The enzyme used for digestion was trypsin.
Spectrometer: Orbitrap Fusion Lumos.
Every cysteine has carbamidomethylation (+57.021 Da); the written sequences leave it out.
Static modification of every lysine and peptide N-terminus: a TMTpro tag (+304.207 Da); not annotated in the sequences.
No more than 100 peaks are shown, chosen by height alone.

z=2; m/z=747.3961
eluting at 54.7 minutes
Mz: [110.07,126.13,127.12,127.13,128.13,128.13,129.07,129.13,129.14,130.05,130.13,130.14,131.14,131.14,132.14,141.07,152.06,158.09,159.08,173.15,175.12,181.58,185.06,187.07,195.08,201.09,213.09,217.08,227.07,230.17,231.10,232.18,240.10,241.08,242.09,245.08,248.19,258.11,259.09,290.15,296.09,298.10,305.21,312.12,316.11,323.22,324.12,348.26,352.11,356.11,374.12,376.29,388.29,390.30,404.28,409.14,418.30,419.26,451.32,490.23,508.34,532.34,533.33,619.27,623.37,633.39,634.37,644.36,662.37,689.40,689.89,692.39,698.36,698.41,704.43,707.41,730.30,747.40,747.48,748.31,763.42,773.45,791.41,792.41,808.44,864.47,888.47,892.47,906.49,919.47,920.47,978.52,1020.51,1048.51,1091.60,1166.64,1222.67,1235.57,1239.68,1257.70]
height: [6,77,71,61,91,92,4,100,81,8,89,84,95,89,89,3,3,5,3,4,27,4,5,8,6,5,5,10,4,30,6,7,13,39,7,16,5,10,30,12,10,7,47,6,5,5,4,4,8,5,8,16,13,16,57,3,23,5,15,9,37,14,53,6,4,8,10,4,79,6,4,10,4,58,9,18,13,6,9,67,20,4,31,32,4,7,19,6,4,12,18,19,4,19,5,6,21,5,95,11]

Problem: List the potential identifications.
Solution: INTAS[+79.9663]DGK, confident, 99%

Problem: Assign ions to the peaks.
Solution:
| m/z | ion |
|---|---|
| 126.13 | reporter |
| 127.12 | reporter |
| 127.13 | reporter |
| 128.13 | reporter |
| 128.13 | reporter |
| 129.13 | reporter |
| 129.14 | reporter |
| 130.13 | reporter |
| 130.14 | reporter |
| 131.14 | reporter |
| 131.14 | reporter |
| 132.14 | reporter |
| 305.21 | intact tag |
| 390.30 | a1 |
| 418.30 | b1 |
| 451.32 | y1 |
| 508.34 | y2 |
| 532.34 | b2 |
| 623.37 | y3 |
| 633.39 | b3 |
| 692.39 | y4-H3PO4 |
| 698.41 | precursor-H3PO4²⁺ |
| 704.43 | b4 |
| 747.40 | precursor²⁺ |
| 763.42 | y5-H3PO4 |
| 773.45 | b5-H3PO4 |
| 864.47 | y6-H3PO4 |
| 888.47 | b6-H3PO4 |
| 978.52 | y7-H3PO4 |

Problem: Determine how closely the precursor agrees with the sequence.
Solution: Calc. m/z 747.3965, error -0.5 ppm.

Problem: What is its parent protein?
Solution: Tyrosine-protein kinase ABL1 (Abl1, P00520), residues 176 to 183.